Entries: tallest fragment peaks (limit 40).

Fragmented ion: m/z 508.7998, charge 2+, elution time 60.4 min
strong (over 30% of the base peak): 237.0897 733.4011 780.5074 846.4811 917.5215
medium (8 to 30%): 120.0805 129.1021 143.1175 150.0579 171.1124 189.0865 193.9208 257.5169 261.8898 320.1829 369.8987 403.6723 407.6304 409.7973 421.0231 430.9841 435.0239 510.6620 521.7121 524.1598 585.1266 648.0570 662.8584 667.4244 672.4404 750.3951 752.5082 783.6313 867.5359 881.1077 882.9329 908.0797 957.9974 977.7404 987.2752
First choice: VAINRLLSM, high
Modified residues: none | Theoretical neutral mass: 1015.5848 Da | Precursor error: +0.2 ppm | Intensity explained: 53% | Bonds covered: 6 of 8 | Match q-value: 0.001 | Organism: Homo sapiens | Measured neutral mass: 1015.585 Da | Order not shown by the fragments: N4-L6
Peak identities:
150.0579,y1
237.0897,y2
733.4011,y6
846.4811,y7
917.5215,y8
171.1124,b2
667.4244,b6
780.5074,b7
867.5359,b8
143.1175,a2
752.5082,a7

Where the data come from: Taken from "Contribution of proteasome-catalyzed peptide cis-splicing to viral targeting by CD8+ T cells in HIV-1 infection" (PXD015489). The sample derives from Homo sapiens. Prep note: protease digestion skipped. Which instrument? Orbitrap Fusion Lumos.